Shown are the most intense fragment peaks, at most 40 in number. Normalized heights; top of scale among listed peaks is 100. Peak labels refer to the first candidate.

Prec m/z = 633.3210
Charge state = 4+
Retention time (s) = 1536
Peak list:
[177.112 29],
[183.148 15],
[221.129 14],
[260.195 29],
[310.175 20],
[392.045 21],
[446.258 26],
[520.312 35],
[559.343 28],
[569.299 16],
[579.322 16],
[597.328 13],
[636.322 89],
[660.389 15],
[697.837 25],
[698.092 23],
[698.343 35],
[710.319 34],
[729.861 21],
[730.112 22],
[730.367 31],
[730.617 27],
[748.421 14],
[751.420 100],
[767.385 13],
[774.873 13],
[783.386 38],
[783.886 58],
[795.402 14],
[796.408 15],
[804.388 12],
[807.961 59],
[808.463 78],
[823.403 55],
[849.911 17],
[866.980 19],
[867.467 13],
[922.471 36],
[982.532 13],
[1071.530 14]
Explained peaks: 260.20 = y2 | 446.26 = y4 | 559.34 = y5 | 660.39 = y6 | 783.39 = b13++ | 774.87 = b13-NH3++ | 783.89 = b13++ isotope
Interpretation: LW[Dioxidation]RLPLNASHETDMSSTIADLK - long shot, 30%; or other - likely, 70%

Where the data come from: Species sampled: Caulobacter vibrioides NA1000. Cells lysed by pressure disruption, TCA/acetone protein precipitation, Lys-C/trypsin digestion, SCX fractionation, Fe-IMAC phosphopeptide enrichment; nano-LC C18 reversed phase, Q Exactive data-dependent MS/MS, positive mode. Enzyme: trypsin. Instrument: Q Exactive (fragmentation by HCD).